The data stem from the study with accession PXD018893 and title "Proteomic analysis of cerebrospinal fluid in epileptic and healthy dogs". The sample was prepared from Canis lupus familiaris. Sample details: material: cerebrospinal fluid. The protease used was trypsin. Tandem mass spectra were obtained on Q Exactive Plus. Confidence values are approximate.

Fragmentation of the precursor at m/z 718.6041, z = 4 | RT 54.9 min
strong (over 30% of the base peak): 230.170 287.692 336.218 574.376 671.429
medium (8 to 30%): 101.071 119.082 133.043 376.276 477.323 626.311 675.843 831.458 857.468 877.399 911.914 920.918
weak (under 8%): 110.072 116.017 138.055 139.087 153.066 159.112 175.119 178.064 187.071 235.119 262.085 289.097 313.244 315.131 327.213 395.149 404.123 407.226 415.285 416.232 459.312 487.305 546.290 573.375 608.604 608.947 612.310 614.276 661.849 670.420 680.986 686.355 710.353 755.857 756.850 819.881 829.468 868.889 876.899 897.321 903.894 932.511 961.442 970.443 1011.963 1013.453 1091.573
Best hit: ADQQGK(tmt)PHC(cam)VC(cam)QDSVTC(cam)PPTK(tmt) - near certain, 99%
PTMs: a TMT 6/10/11-plex tag on K6, carbamidomethylation on C9, carbamidomethylation on C11, carbamidomethylation on C17 and a TMT 6/10/11-plex tag on K21 | Chemical formula: C113[13C]8H197N33[15N]2O39S3 | Calculated mass: 2870.3879 Da | Mass error: -0.2 ppm | Share of listed intensity explained: 87% | Bond coverage: 16 of 20 | Organism: Canis lupus
Matched peaks: {"101.071": "imm(Q)", "110.072": "imm(H)", "133.043": "imm(C(cam))", "187.071": "b2", "230.170": "tag ion", "235.119": "internal-PH", "262.085": "internal-TC(cam)", "287.692": "y3^2", "289.097": "internal-C(cam)Q", "315.131": "b3", "327.213": "y4-H2O^2", "336.218": "y4^2", "376.276": "y1", "395.149": "internal-PHC(cam)", "404.123": "internal-C(cam)QD", "407.226": "y5-H2O^2", "415.285": "internal-GK(tmt)", "416.232": "y5^2", "459.312": "y2-H2O", "477.323": "y2", "546.290": "b8^2", "574.376": "y3", "614.276": "b14^3", "626.311": "b9^2", "671.429": "y4", "675.843": "b10^2", "680.986": "b16^3", "755.857": "b11^2", "819.881": "b12^2", "829.468": "a6", "831.458": "y5", "857.468": "b6", "868.889": "b13-NH3^2", "877.399": "b13^2", "911.914": "b14-H2O^2", "920.918": "b14^2", "932.511": "y6", "961.442": "b15-H2O^2", "970.443": "b15^2", "1011.963": "b16-H2O^2", "1091.573": "b8"}